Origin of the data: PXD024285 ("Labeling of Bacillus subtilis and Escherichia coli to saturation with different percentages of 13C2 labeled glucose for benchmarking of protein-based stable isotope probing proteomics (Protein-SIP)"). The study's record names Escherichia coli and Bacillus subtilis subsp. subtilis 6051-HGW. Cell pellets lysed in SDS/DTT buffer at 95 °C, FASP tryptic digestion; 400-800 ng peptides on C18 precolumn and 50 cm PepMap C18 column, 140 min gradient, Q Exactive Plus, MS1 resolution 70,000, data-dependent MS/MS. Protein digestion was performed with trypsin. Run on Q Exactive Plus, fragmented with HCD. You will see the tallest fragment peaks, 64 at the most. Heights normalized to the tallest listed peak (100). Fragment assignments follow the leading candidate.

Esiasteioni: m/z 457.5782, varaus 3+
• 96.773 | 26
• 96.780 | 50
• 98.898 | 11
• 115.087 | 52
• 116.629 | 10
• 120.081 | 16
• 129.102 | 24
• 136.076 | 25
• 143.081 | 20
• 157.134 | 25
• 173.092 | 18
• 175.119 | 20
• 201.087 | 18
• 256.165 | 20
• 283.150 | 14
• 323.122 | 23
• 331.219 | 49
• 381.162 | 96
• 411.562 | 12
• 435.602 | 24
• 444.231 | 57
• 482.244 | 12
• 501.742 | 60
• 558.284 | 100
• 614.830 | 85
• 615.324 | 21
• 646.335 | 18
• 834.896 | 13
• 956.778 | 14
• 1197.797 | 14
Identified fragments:
  175.119 y1 +R
  331.219 y2 +R
  444.231 y7^2
  501.742 y8^2 +D
  558.284 y9^2 +I
  614.830 y10^2 +L
  143.081 b2 +AA
  256.165 b3 +L
  115.087 a2
Candidate sequences:
1. AALIDC[+57.0215]LAPDRR (0.99)
Mods: carbamidomethylation on C6
Precursor error: -0.6 ppm
Cleavages seen: 6 of 11
Protein match: Outer membrane protein A (ompA, P0A911)
Taxon: Escherichia coli
Precursor neutral mass: 1369.713 Da
Stretches of unproven order: C6-D10